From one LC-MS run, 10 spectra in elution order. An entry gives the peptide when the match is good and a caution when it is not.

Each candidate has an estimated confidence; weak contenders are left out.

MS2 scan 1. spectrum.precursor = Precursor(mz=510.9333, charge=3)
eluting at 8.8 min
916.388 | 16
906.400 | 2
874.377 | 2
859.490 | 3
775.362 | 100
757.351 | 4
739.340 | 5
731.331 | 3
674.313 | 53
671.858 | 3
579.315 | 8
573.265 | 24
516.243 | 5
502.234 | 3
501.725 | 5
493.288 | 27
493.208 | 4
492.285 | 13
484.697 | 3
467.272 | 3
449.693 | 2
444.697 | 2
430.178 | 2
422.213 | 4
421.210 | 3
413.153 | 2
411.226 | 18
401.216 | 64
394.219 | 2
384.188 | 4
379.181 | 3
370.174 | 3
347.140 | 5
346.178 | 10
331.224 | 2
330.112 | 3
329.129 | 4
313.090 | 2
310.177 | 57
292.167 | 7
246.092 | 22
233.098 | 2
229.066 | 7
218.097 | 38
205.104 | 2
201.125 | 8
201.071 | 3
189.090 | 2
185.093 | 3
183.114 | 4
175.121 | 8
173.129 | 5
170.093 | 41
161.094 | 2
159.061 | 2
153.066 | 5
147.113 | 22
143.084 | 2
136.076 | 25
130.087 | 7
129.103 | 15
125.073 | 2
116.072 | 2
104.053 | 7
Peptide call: STGGAPSNPGKISETK - 90%
Modified residues: none; Molecular formula: C63H107N19O25; Precursor error: +6.2 ppm; Protein's organism: Methanococcus maripaludis
Labelled peaks:
116.072  y2-NH3²⁺
129.103  y1-H2O
130.087  y1-NH3
147.113  y1
161.094  a2
189.090  b2
579.315  y11²⁺
671.858  y14²⁺
859.490  y8
Probably co-isolated: NMTTGDPER (2+), giving y1 175.121, b2 246.092, b3 347.140, y3 401.216, y4 516.243, y5 573.265, y6 674.313, y7 775.362, y8 906.400

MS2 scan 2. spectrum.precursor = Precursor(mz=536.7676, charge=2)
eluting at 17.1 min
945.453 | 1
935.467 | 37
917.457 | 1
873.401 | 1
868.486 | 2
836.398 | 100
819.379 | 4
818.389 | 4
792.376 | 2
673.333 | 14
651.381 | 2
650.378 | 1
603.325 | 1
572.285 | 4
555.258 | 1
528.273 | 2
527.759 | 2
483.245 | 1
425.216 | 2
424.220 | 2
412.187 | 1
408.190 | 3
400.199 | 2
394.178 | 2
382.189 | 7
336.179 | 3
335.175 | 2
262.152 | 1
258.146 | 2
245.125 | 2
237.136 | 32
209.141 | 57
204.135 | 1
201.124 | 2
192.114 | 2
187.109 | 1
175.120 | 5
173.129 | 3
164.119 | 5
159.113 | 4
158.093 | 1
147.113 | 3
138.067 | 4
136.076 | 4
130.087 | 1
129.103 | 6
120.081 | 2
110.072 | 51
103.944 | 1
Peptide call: HVYTFYSR - 99%
Modified residues: none; Molecular formula: C51H69N13O13; Precursor error: +6.4 ppm; Protein's organism: Methanococcus maripaludis
Labelled peaks:
110.072  imm(H)
120.081  imm(F)
136.076  imm(Y)
158.093  y1-NH3
175.120  y1
209.141  a2
237.136  b2
245.125  y2-NH3
262.152  y2
382.189  b3-H2O
394.178  int(YTF-H2O)
400.199  b3
408.190  y3-NH3
412.187  int(YTF)
425.216  y3
527.759  p-H2O²⁺
555.258  y4-NH3
572.285  y4
673.333  y5
818.389  y6-H2O
819.379  y6-NH3
836.398  y6
917.457  y7-H2O
935.467  y7

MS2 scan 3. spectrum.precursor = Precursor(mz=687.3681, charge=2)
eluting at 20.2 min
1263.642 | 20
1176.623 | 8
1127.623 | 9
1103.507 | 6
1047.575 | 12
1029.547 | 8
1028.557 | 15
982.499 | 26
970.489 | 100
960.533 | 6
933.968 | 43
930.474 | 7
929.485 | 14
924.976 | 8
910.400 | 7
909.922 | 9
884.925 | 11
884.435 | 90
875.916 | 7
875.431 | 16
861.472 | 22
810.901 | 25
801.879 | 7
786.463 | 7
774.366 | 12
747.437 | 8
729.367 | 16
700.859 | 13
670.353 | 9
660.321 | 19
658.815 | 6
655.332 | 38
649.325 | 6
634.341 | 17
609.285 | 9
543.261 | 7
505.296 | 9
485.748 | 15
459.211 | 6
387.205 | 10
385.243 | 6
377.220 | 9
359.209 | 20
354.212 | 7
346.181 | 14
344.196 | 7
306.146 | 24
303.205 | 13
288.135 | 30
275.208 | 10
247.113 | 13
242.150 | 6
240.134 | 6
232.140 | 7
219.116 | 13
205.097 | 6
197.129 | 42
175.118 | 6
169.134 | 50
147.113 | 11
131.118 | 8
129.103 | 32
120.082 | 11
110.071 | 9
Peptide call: M[Oxidation]VVVNAENAVVGR - 90%
Modified residues: oxidation on M1; Molecular formula: C57H100N18O19S; Precursor error: +6.1 ppm; Protein's organism: Methanococcus maripaludis
Labelled peaks:
175.118  y1
219.116  a2
232.140  y2
247.113  b2
346.181  b3
929.485  y9
1028.557  y10
1127.623  y11
Probably co-isolated: VPVFYGHSESVNIETEKK (3+), giving y1 147.113, b2 197.129, y2 275.208, y5 634.341, y7 861.472, y9 1047.575, y10 1176.623, y11 1263.642

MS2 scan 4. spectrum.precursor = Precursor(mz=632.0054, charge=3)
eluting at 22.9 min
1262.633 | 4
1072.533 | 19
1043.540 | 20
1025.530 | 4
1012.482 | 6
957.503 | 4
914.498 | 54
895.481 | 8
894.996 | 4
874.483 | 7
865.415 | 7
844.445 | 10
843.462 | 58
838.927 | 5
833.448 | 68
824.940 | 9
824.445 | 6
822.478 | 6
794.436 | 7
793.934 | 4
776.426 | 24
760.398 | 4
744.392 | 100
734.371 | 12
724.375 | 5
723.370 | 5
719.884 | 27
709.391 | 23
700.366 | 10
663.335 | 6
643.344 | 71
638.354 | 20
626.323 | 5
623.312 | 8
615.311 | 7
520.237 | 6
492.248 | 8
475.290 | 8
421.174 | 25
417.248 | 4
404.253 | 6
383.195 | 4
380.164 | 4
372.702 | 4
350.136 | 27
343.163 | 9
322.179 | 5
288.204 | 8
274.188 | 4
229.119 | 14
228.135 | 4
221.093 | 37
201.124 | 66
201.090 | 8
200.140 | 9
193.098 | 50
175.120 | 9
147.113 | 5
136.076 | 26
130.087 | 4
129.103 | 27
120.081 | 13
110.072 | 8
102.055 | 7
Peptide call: DLNLTRTEEIAYAKEK - 99%
Modified residues: none; Molecular formula: C82H136N22O29; Precursor error: +5.3 ppm; Protein's organism: Methanococcus maripaludis
Labelled peaks:
102.055  imm(E)
129.103  y1-H2O
130.087  y1-NH3
136.076  imm(Y)
147.113  y1
201.124  a2
229.119  b2
343.163  b3
404.253  y3
475.290  y4
492.248  int(YAKE)
638.354  y5
709.391  y6
719.884  y12²⁺
776.426  y13²⁺
822.478  y7
824.445  y14-H2O²⁺
824.940  y14-NH3²⁺
833.448  y14²⁺
1072.533  b9
Probably co-isolated: GYEAVTPEELR (2+), giving y1 175.120, b2 221.093, y2 288.204, b3 350.136, y3 417.248, b4 421.174, y5 643.344, y6 744.392, y7 843.462, y8 914.498, y9 1043.540

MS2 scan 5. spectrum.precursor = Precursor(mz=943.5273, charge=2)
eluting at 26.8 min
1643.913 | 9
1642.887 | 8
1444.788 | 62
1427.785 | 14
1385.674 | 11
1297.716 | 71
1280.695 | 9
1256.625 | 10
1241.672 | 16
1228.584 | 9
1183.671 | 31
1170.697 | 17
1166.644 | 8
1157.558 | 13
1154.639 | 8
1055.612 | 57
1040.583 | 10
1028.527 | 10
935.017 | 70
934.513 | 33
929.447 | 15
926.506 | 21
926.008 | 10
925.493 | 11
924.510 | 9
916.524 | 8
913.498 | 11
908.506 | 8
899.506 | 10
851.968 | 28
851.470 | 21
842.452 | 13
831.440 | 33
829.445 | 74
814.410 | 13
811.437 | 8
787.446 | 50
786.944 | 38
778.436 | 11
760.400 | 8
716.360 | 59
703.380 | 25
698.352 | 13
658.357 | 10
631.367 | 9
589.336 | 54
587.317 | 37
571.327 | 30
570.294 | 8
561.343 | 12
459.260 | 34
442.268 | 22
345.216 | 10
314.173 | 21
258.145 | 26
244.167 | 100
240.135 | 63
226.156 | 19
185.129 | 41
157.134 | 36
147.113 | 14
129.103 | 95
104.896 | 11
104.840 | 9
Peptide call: ALEKFNQIIIEQGGTPK - 99%
Modified residues: none; Molecular formula: C85H140N22O26; Precursor error: +4.8 ppm; Protein's organism: Methanococcus maripaludis
Labelled peaks:
129.103  y1-H2O
147.113  y1
157.134  a2
185.129  b2
226.156  y2-H2O
240.135  int(EK-H2O)
244.167  y2
258.145  int(EK)
314.173  b3
345.216  y3
442.268  b4
459.260  y5
561.343  a5
570.294  y6-NH3
571.327  b5-H2O
587.317  y6
589.336  b5
698.352  y7-H2O
703.380  b6
716.360  y7
778.436  y14-NH3²⁺
786.944  y14²⁺
787.446  y14²⁺ isotope
811.437  y8-H2O
814.410  b7-NH3
829.445  y8
831.440  b7
851.470  y15²⁺
851.968  y15²⁺ isotope
926.506  b8-H2O
934.513  p-H2O²⁺
935.017  p-NH3²⁺
1040.583  b9-NH3
1055.612  y10
1166.644  y11-NH3
1170.697  b10
1183.671  y11
1280.695  y12-NH3
1297.716  y12
1427.785  b12
1444.788  y13
1642.887  b15

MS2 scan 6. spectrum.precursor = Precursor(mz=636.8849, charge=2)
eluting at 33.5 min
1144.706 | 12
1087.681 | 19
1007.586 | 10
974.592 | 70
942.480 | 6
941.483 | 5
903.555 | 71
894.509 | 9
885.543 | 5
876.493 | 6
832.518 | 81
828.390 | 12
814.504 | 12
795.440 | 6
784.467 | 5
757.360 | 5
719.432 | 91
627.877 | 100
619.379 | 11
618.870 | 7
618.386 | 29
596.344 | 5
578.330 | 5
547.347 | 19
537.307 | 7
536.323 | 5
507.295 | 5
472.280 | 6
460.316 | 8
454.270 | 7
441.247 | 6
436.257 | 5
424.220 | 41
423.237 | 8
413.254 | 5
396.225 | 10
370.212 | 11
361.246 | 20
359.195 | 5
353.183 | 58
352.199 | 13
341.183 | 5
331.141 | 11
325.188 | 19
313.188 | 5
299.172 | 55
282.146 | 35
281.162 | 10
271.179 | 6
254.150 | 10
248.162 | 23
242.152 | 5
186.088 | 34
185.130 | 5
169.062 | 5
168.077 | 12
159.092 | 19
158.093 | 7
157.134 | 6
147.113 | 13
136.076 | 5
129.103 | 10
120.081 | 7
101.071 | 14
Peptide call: QGLAALTASVLTK - 99%
Modified residues: none; Molecular formula: C56H101N15O18; Precursor error: +8.1 ppm; Protein's organism: Nitratidesulfovibrio vulgaris
Labelled peaks:
101.071  a1
129.103  y1-H2O
147.113  y1
157.134  int(LA-CO)
158.093  a2
168.077  b2-H2O
169.062  b2-NH3
185.130  int(LA)
186.088  b2
242.152  int(GLA)
248.162  y2
271.179  a3
281.162  b3-H2O
282.146  b3-NH3
299.172  b3
313.188  int(GLAA)
352.199  b4-H2O
353.183  b4-NH3
359.195  int(TASV)
361.246  y3
370.212  b4
413.254  a5
423.237  b5-H2O
424.220  b5-NH3
441.247  b5
460.316  y4
536.323  b6-H2O
537.307  b6-NH3
547.347  y5
618.386  y6
627.877  p-H2O²⁺
719.432  y7
795.440  b9-H2O
814.504  y8-H2O
832.518  y8
885.543  y9-H2O
894.509  b10-H2O
903.555  y9
974.592  y10
1007.586  b11-H2O
1087.681  y11
1144.706  y12

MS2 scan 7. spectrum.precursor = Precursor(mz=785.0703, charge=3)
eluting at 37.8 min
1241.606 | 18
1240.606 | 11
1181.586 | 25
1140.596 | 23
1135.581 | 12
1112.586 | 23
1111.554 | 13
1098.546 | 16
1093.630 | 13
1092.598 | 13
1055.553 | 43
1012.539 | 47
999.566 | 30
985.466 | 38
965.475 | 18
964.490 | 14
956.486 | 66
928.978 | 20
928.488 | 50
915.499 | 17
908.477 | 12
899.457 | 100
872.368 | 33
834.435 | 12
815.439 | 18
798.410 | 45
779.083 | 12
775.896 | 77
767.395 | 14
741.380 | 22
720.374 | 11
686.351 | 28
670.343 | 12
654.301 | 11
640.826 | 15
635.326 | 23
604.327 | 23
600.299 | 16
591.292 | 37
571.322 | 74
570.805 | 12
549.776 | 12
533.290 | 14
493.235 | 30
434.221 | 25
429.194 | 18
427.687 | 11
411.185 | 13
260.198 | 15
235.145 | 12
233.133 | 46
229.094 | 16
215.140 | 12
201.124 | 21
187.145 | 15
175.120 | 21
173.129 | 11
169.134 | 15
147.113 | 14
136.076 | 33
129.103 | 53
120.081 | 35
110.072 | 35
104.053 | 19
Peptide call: HYQPQSMLLTVVGNVDPAEVR - 90%
Modified residues: none; Molecular formula: C103H165N29O32S; Precursor error: -0.2 ppm; Protein's organism: Nitratidesulfovibrio vulgaris
Labelled peaks:
104.053  imm(M)
110.072  imm(H)
136.076  imm(Y)
173.129  int(TV-CO)
175.120  y1
187.145  int(LT-CO)
201.124  int(TV)
215.140  int(LT)
411.185  b3-H2O
427.687  b7-H2O²⁺
429.194  b3
493.235  b8²⁺
549.776  b9²⁺
571.322  y5
591.292  b10-H2O²⁺
600.299  b10²⁺
640.826  b11-H2O²⁺
654.301  b5
686.351  y6
775.896  b14-H2O²⁺
834.435  b15²⁺
872.368  b7
899.457  y8
956.486  y9
985.466  b8
1055.553  y10
1098.546  b9
1181.586  b10-H2O

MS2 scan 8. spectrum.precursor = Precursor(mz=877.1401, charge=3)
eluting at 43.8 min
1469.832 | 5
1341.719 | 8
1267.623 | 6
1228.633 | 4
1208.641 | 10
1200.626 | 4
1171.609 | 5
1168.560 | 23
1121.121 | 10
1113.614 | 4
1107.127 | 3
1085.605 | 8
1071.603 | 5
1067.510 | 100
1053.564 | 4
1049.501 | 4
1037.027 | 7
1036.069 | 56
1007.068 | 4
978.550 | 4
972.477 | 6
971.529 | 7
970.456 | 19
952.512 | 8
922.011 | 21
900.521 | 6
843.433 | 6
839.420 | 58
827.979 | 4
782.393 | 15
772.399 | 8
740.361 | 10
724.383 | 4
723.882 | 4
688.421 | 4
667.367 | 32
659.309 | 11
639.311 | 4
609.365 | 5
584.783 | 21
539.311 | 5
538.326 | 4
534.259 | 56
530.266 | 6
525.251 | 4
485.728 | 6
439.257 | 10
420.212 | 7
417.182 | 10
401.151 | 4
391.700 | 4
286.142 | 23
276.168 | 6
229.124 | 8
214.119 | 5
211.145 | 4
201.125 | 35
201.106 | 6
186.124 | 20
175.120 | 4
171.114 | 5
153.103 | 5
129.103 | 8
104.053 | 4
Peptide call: NVPVGLAHIQATFNNTIVTFTDTR - 90%
Modified residues: none; Molecular formula: C117H185N33O36; Precursor error: +12.3 ppm; Protein's organism: Nitratidesulfovibrio vulgaris
Labelled peaks:
175.120  y1
186.124  a2
214.119  b2
276.168  y2
639.311  y5
740.361  y6
839.420  y7
952.512  y8
1053.564  y9
1208.641  y22²⁺

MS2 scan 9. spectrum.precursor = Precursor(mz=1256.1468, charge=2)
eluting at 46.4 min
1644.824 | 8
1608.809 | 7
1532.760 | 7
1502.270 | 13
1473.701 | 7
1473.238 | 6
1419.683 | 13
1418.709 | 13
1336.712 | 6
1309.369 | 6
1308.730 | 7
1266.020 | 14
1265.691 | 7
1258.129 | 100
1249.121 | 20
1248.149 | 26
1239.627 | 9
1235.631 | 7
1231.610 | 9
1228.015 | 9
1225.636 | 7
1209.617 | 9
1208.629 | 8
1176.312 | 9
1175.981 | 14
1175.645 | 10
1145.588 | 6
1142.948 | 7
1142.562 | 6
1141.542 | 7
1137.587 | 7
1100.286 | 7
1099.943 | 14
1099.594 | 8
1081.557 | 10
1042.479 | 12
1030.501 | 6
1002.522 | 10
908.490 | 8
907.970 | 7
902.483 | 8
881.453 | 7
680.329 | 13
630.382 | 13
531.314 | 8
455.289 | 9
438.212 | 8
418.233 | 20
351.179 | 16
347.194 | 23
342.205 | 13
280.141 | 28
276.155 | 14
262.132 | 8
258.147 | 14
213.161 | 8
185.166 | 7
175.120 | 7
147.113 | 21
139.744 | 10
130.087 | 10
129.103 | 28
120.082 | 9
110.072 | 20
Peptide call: ESFEQVQQTVKEVVTVTTMAEK - 60%
Labelled peaks:
120.082  imm(F)
129.103  y1-H2O
130.087  y1-NH3
147.113  y1
258.147  y2-H2O
276.155  y2
347.194  y3
680.329  y6
907.970  b16-NH3²⁺
1532.760  b13

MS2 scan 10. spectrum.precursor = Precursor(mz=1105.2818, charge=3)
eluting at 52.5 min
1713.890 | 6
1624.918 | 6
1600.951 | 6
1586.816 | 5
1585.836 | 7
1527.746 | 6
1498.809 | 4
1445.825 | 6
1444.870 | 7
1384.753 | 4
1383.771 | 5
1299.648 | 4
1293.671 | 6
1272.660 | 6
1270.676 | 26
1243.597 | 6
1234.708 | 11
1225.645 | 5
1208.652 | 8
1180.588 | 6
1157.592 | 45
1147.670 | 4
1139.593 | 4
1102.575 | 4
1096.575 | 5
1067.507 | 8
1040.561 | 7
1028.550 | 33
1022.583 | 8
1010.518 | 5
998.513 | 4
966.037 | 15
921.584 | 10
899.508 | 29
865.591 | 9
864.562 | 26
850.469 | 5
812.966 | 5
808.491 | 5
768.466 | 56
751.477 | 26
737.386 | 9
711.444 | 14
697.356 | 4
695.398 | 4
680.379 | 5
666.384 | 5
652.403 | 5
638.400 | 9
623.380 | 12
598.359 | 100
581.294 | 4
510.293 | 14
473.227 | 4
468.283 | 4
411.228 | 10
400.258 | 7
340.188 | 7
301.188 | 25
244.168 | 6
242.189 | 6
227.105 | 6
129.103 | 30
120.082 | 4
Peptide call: IKPEIAVIGPESPLGVGASDLLEEMGIPTVGPK - 99%
Modified residues: none; Molecular formula: C149H249N35O47S; Precursor error: +10.4 ppm; Protein's organism: Methanococcus maripaludis
Labelled peaks:
129.103  y1-H2O
227.105  int(PE)
242.189  b2
244.168  y2
301.188  y3
340.188  int(PEI)
400.258  y4
411.228  int(PEIA)
468.283  b4
510.293  int(PEIAV)
581.294  int(PESPLG)
598.359  y6
623.380  int(PEIAVI)
652.403  b6
666.384  b13²⁺
711.444  y7
751.477  b7
768.466  y8
864.562  b8
899.508  y9
921.584  b9
966.037  b20²⁺
1022.583  b21²⁺
1028.550  y10
1040.561  y21²⁺
1139.593  y11-H2O
1147.670  b11
1157.592  y11
1225.645  y25²⁺
1234.708  b12
1270.676  y12
1293.671  b26-NH3²⁺
1383.771  y13
1444.870  b14
1498.809  y14
1585.836  y15
1600.951  b16
1713.890  y17

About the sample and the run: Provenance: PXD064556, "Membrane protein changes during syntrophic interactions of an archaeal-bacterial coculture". The study's record names Nitratidesulfovibrio vulgaris str. Hildenborough and Methanococcus maripaludis S2. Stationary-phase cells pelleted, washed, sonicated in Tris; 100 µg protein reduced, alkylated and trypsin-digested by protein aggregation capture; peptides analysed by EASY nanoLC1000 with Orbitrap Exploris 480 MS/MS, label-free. Sample details: material: whole cells; medium: CCMA medium, anaerobic, 37 °C; time: stationary phase. Proteolysis: trypsin. Instrument: Orbitrap Exploris 480, HCD.